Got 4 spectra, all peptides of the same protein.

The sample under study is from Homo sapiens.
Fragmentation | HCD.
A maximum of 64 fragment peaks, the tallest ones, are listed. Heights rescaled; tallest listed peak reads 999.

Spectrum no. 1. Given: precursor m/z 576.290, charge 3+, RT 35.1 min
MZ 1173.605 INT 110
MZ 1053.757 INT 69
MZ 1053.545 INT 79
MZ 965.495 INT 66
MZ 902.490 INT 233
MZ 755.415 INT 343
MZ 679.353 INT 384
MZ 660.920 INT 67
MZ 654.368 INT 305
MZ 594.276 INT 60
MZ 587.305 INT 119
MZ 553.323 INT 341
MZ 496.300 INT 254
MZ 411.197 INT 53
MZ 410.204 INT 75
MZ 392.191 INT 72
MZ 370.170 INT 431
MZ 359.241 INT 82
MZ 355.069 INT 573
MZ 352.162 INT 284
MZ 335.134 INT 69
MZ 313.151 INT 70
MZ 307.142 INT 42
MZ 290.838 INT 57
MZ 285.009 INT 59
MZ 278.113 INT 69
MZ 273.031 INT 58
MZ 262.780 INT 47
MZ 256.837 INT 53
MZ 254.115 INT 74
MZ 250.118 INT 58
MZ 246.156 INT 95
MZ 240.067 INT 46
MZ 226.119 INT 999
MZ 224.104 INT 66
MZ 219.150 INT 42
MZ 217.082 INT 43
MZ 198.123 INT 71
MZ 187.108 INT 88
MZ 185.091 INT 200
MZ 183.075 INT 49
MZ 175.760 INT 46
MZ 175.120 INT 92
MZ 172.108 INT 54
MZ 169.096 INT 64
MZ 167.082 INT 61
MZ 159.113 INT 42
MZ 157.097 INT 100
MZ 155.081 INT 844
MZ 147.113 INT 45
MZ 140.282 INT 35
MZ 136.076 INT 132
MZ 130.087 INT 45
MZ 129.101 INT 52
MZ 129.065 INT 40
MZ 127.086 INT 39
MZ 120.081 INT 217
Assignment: GSPGAPSPSSFTTGHLAR (almost certain, 99%)
Peaks accounted for: y1 175.120, y2 246.156, y3 359.241, y4 496.300, y5 553.323, y6 654.368, y7 755.415, y8 902.490, y11 1173.605, y11^2 587.305, y13^2 679.353, b5 370.170, b3-H2O 224.104, b5-H2O 352.162, PG-CO internal 127.086, GA internal 129.065, PG internal 155.081, SP-CO internal 157.097, SP-H2O internal 167.082, AP internal 169.096, SP internal 185.091, PGA internal 226.119, SPGA internal 313.151, PGAPS internal 410.204, immonium F 120.081

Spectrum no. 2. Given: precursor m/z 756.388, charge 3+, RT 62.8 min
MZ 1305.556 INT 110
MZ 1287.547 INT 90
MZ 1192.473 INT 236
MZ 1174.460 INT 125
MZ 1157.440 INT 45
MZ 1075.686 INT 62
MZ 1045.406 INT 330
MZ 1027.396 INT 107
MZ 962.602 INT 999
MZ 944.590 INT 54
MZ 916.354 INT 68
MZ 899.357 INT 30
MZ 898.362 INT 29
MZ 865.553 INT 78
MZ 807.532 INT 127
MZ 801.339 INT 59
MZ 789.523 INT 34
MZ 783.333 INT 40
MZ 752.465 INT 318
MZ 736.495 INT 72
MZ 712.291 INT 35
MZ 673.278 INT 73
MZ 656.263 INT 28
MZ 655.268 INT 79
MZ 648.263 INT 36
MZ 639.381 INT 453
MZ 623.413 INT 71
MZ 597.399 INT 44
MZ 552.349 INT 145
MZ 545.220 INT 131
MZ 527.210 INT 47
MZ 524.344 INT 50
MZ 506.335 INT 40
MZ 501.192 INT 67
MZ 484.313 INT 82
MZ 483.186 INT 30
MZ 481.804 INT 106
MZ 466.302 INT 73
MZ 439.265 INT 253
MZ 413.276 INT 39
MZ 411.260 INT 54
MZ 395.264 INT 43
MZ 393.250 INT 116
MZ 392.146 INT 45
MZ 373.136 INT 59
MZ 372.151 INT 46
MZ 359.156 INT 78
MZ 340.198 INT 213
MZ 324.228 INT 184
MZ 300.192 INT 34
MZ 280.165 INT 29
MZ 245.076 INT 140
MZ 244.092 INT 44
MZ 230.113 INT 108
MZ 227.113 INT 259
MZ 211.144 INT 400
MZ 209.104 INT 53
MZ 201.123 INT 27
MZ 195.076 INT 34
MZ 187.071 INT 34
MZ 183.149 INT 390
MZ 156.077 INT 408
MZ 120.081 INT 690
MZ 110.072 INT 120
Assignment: TQEGEGAGADEFLPLLSLVLAH (almost certain, 99%)
Peaks accounted for: y1 156.077, y2 227.113, y3 340.198, y4 439.265, y5 552.349, y6 639.381, y7 752.465, y8 865.553, y9 962.602, y9^2 481.804, y10 1075.686, b2 230.113, b3 359.156, b5 545.220, b7 673.278, b9 801.339, b10 916.354, b11 1045.406, b12 1192.473, b13 1305.556, y2-H2O 209.104, y9-H2O 944.590, b5-H2O 527.210, b7-H2O 655.268, b8-H2O 712.291, b11-H2O 1027.396, b12-H2O 1174.460, b13-H2O 1287.547, LP-CO internal 183.149, EG internal 187.071, LS internal 201.123, LP internal 211.144, GEG internal 244.092, DE internal 245.076, SLV internal 300.192, LPL internal 324.228, EGEG internal 373.136, DEF internal 392.146, PLLS internal 411.260, LSLV internal 413.276, PLLSL internal 524.344, PLLSLV internal 623.413, immonium H 110.072, immonium F 120.081

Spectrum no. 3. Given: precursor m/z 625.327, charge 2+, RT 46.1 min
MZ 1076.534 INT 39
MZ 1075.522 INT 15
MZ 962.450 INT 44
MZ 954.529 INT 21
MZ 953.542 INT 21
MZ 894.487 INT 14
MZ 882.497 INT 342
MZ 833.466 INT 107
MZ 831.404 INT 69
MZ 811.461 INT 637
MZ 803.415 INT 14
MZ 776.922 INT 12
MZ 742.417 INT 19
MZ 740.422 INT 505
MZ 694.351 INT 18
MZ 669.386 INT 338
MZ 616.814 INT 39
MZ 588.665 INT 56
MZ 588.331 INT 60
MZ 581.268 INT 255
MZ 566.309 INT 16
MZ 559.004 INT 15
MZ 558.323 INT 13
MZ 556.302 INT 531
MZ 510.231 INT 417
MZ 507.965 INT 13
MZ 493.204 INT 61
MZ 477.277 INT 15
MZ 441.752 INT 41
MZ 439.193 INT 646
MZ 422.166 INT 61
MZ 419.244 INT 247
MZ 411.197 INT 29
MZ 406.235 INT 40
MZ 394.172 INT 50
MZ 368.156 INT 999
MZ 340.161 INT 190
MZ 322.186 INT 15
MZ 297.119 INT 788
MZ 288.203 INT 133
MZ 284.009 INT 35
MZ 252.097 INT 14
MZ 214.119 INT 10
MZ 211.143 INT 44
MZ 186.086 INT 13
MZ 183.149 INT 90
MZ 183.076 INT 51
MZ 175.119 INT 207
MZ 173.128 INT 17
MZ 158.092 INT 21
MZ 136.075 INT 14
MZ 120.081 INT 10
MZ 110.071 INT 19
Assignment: (-17.03)-QANAAAALHMLR (almost certain, 99%)
Peaks accounted for: y1 175.119, y2 288.203, y3 419.244, y4 556.302, y5 669.386, y6 740.422, y7 811.461, y7^2 406.235, y8 882.497, y8^2 441.752, y9 953.542, b2 183.076, b3 297.119, b4 368.156, b5 439.193, b6 510.231, b7 581.268, b8 694.351, b9 831.404, b10 962.450, y1-NH3 158.092, b5-NH3 422.166, b6-NH3 493.204, a4 340.161, a5 411.197, a9 803.415, p-NH3^2 616.814, AN internal 186.086, AAA internal 214.119, ALH internal 322.186, immonium H 110.071

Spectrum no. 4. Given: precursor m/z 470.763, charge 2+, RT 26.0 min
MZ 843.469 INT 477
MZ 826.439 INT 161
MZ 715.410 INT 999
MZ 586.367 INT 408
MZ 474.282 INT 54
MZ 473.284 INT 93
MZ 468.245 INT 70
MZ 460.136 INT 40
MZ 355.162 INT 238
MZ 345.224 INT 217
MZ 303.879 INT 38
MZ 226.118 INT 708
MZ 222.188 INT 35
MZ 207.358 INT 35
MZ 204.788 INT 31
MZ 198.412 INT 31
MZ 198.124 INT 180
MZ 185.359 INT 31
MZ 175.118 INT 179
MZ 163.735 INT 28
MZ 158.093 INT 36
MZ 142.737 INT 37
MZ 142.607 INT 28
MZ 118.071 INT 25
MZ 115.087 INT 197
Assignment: PQELQGIR (almost certain, 99%)
Peaks accounted for: y1 175.118, y3 345.224, y4 473.284, y5 586.367, y6 715.410, y7 843.469, b2 226.118, b3 355.162, b4 468.245, y1-NH3 158.093, y7-NH3 826.439, a2 198.124

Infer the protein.
Ras and Rab interactor 1 (RIN1, Q13671).

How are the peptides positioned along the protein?
GSPGAPSPSSFTTGHLAR (10-27), QANAAAALHMLR (73-84), PQELQGIR (396-403), TQEGEGAGADEFLPLLSLVLAH (528-549).

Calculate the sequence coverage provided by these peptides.
In residues: 60 of 783, or 8%.